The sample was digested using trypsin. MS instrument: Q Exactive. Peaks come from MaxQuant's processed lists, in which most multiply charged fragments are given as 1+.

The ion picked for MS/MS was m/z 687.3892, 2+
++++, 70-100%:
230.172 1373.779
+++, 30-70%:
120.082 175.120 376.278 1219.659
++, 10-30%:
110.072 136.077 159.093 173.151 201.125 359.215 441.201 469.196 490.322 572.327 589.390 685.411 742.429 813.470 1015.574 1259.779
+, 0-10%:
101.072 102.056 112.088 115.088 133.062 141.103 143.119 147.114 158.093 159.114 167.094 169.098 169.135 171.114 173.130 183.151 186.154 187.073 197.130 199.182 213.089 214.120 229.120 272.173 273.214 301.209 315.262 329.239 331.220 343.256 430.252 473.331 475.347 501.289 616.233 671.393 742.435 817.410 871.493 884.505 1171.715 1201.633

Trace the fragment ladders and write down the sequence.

The precursor ion (m/z 687.3892, charge 2+) has a neutral mass of 1372.764 Da.

Take a proton (1.007) as the start and read the b series from the N-terminus:
b1 359.215: +358.208 = E with the terminal +229.16
b2 430.252: +71.037 = A
b3 501.289: +71.037 = A
b4 572.327: +71.038 = A
b5 685.411: +113.084 = L/I
b6 871.493: +186.082 = W
Delta mass, final b ion to full peptide (MH+ minus water): 484.27 = an unread stretch

That gives [TMT6plex]-EAAALW[484.27 Da]; these steps do not settle the rest. I and L are not distinguished.

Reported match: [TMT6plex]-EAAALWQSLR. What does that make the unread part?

484.27: QSLR, 484.276 by calculation
Its calculated mass is 1372.767 Da, and the precursor gives 1372.764.

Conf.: very strong
Ion assignments: 175.120 = y1, 1015.574 = y9, 359.215 = b1, 430.252 = b2, 501.289 = b3, 572.327 = b4, 685.411 = b5, 871.493 = b6, 158.093 = y1-NH3, 331.220 = a1, 1373.779 = precursor, 101.072 = imm. Q, 102.056 = imm. E, 112.088 = imm. R-NH3, 159.093 = imm. W, 230.172 = tag ion